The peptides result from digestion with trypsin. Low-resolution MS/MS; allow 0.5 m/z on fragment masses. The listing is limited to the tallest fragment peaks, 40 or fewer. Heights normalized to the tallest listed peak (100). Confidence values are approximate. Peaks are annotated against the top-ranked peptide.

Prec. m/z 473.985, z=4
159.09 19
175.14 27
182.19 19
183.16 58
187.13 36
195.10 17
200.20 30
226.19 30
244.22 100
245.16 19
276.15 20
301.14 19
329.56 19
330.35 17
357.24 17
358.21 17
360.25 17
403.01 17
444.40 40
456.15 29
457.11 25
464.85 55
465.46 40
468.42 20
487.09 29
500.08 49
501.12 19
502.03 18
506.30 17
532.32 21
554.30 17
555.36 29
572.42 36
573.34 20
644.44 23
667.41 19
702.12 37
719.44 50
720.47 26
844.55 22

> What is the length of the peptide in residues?
The peptide has 15 residues.

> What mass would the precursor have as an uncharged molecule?
Subtract 1.00728 from the m/z and multiply the result by 4: 1891.911 Da.

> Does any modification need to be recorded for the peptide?
Yes (oxidation on M2).

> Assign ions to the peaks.
y1 +R: 175.14
y4 +NKD: 532.32
y7 +AIQ: 844.55
y8 2+ +K: 487.09
y10 2+ +EW: 644.44
y11 2+ +D: 702.12
y11 3+: 468.42
y12 3+ +L: 506.30
b3-H2O: 360.25
immonium W: 159.09

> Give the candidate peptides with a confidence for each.
EM[Oxidation]TLDEWKAIQNKDR (confident, 99%)

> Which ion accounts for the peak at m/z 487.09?
At m/z 487.09 the ion is y8 2+, which denotes the last 8 residues (KAIQNKDR), charge 2+.

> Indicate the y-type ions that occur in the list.
y1, y4, y7, y8, y10, y11 and y12.